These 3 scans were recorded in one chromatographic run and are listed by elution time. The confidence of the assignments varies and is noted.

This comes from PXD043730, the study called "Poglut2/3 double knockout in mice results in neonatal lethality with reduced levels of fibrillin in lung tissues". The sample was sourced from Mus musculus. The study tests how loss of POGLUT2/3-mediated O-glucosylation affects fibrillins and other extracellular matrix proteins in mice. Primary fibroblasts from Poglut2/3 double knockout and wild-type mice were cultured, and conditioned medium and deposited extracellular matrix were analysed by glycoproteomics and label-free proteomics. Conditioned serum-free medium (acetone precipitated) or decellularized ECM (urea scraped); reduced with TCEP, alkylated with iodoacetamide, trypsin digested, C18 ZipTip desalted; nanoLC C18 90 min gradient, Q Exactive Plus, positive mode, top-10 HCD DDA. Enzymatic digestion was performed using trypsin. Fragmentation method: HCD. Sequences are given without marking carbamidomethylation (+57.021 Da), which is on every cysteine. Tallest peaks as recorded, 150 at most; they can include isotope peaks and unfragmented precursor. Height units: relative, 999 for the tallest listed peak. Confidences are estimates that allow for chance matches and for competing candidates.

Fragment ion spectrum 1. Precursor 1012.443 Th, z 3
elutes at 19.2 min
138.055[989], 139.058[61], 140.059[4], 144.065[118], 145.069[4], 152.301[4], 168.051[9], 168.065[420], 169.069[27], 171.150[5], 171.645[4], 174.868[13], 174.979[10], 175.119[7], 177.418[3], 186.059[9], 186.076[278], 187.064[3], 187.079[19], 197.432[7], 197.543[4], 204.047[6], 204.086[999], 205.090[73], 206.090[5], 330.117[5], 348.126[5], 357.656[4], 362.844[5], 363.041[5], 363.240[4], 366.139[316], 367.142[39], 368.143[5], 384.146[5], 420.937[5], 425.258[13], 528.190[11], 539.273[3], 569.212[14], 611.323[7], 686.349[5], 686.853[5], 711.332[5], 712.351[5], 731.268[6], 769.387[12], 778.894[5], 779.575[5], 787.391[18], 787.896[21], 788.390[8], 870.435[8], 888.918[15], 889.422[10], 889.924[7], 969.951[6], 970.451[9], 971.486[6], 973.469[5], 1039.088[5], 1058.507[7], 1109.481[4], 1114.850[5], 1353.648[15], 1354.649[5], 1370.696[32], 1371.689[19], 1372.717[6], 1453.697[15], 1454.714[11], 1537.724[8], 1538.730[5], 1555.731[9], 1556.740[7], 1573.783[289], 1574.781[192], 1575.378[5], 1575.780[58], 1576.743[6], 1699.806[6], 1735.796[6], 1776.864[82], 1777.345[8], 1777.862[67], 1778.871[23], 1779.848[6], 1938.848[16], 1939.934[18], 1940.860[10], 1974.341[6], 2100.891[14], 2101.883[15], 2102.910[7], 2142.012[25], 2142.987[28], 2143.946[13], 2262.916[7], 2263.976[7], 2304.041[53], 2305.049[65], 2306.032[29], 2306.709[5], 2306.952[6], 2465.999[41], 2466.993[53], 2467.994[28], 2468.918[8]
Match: unidentified
Precursor neutral mass: 3034.307 Da

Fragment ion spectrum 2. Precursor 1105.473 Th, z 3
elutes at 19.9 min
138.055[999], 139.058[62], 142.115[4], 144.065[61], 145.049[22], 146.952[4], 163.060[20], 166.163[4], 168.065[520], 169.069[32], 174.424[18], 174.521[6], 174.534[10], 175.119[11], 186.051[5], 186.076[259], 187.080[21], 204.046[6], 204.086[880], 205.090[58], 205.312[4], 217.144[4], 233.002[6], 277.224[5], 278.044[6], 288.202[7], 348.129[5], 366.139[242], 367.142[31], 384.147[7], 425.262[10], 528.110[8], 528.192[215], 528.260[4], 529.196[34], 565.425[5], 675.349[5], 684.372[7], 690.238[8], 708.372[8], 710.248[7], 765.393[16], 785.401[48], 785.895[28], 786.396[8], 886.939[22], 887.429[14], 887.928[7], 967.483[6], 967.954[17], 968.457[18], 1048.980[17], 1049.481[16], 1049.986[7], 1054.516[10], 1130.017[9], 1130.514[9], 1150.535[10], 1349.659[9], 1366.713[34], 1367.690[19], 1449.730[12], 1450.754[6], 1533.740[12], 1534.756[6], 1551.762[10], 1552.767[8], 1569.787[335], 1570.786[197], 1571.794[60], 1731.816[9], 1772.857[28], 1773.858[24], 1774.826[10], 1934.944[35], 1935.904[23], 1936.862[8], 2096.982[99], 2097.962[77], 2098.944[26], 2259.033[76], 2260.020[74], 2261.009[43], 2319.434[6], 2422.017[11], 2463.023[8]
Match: VVN[Glycan:HexNAc4Hex7]STTGPGEHLR with an M+1 precursor
Reliability: 90%
Share of listed intensity explained: 89%
Bonds covered: 4 of 12
Protein: Thrombospondin-1 (Thbs1, P35441)
Precursor neutral mass: 3313.397 Da (M+1 peak)
Explained peaks:
HexNAc fragment	138.055
HexNAc	204.086
HexNAc-2H2O	168.065
Y1+	1569.787
HexNAc-H2O	186.076
HexHexNAc	366.139
Hex2HexNAc	528.192
Y1+ M+1	1570.786
Y4+	2096.982
Y5+	2259.033
Y5+ M+1	2260.020
HexNAc fragment M+1	139.058
HexNAc fragment	144.065
Y1+ M+2	1571.794
HexNAc M+1	205.090
Y1++	785.401
Y5+ M+2	2261.009
Y3+	1934.944
Y0+	1366.713
Hex2HexNAc M+1	529.196
HexNAc-2H2O M+1	169.069
HexHexNAc M+1	367.142
Y2+	1772.857
Y2+ M+1	1773.858
Y2++	886.939
HexNAc-H2O M+1	187.080
Y3++ M+1	968.457
Y3++	967.954
Y4++	1048.980
Y4++ M+1	1049.481
y(7)+	765.393
y(1)+	175.119
y(10)+	1054.516
y(3)+	425.262
Y4++ M+2	1049.986

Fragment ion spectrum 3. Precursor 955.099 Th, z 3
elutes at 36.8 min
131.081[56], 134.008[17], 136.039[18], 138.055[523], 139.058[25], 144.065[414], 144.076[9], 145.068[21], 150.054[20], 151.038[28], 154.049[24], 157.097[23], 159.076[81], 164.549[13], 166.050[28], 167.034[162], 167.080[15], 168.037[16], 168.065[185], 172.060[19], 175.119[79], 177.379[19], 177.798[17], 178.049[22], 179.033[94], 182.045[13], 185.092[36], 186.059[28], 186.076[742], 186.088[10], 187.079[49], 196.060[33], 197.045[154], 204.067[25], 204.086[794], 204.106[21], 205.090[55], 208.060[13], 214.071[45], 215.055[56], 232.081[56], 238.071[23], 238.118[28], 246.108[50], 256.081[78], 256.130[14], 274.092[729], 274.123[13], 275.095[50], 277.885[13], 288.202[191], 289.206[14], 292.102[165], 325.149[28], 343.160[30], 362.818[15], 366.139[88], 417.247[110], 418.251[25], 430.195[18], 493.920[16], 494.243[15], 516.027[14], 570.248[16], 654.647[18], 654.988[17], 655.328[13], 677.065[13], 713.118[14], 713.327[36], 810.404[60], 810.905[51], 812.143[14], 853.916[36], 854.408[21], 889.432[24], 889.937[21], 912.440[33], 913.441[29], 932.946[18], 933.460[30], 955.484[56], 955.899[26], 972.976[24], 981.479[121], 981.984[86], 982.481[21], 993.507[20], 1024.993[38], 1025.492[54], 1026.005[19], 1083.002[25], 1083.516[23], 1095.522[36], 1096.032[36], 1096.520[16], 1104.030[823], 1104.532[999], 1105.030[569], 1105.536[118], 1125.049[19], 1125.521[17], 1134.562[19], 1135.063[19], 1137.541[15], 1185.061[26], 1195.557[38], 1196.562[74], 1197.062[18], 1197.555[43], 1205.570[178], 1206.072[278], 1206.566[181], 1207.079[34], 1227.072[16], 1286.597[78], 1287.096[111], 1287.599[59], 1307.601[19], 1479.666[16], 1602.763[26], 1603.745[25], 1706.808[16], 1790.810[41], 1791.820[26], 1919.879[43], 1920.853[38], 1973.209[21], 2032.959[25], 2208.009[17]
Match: SASPSASPVVCYQANRDELR plus O-linked sugar of composition HexNAc1Hex1NeuAc1 (+656.228 Da), site not determined
Reliability: 90%
Precursor neutral mass: 2862.275 Da
Explained peaks:
Y0++ M+1	1104.532
Y0++	1104.030
HexNAc	204.086
HexNAc-H2O	186.076
NeuAc-H2O	274.092
Y0++ M+2	1105.030
HexNAc fragment	138.055
HexNAc fragment	144.065
Y1++ M+1	1206.072
y(2)+	288.202
HexNAc-2H2O	168.065
Y1++ M+2	1206.566
Y1++	1205.570
NeuAc	292.102
y(17)++	981.479
Y0++ M+3	1105.536
y(3)+	417.247
HexHexNAc	366.139
y(17)++ M+1	981.984
b(2)+	159.076
y(1)+	175.119
y(13)++	810.404
a(2)+	131.081
HexNAc M+1	205.090
y(18)++ M+1	1025.492
y(13)++ M+1	810.905
NeuAc-H2O M+1	275.095
b(3)+	246.108
HexNAc-H2O M+1	187.079
b(18)+	1919.879
b(17)+	1790.810
y(18)++	1024.993
y(14)++	853.916
internal-SP	185.092
b(4)+	343.160
internal-ASP-H2O	238.118
b(4)-H2O+	325.149
y(13)-NH3+	1602.763
b(17)+ M+1	1791.820
HexNAc fragment M+1	139.058
b(19)+	2032.959
y(3)+ M+1	418.251
y(15)++	889.432
y(17)-NH3++	972.976
internal-SP-CO	157.097
y(15)++ M+1	889.937
y(17)++ M+2	982.481
HexNAc fragment M+1	145.068
y(16)++	932.946
b(5)+	430.195
y(14)+	1706.808
b(7)-H2O+	570.248
internal-SP-H2O	167.080
y(2)+ M+1	289.206
internal-ASP	256.130
internal-AN	186.088